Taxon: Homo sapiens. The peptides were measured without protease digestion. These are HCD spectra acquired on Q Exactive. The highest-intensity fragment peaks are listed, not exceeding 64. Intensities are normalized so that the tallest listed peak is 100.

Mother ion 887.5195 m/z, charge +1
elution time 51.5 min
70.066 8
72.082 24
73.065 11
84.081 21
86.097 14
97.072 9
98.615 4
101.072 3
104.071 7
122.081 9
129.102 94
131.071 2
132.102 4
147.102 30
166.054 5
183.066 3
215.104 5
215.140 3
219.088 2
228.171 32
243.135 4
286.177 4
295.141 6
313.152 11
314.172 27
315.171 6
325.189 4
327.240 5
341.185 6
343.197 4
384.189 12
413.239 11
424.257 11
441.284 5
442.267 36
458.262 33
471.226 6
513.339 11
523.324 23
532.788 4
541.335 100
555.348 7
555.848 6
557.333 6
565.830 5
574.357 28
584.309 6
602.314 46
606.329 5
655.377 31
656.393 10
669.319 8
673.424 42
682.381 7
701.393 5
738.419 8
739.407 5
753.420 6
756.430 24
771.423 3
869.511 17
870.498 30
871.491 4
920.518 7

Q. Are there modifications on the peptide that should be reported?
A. No modifications to list.

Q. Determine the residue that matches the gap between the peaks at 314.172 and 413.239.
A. The step is 99.067; valine (V) has residue mass 99.068 and matches it.

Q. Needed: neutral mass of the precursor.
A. Result 886.512 Da; calc: (m/z − 1.00728) × 1.

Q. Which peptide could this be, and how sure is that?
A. VDVVNKTL - fairly confident, 95%

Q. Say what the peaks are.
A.
| m/z | ion |
|---|---|
| 72.082 | imm V |
| 84.081 | imm K-NH3 |
| 86.097 | imm L/I |
| 132.102 | y1 |
| 215.104 | b2 |
| 215.140 | y2-H2O |
| 286.177 | a3 |
| 314.172 | b3 |
| 413.239 | b4 |
| 441.284 | int VVNK |
| 458.262 | y4-NH3 |
| 557.333 | y5-NH3 |
| 574.357 | y5 |
| 655.377 | b6 |
| 656.393 | y6-NH3 |
| 673.424 | y6 |
| 738.419 | b7-H2O |
| 739.407 | b7-NH3 |
| 756.430 | b7 |
| 771.423 | y7-NH3 |
| 869.511 | prec-H2O |
| 870.498 | prec-NH3 |

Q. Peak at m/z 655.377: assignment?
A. The ion at m/z 655.377 is b6, corresponding to the first 6 residues (VDVVNK), charge 1+.

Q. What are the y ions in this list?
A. y1, y5 and y6.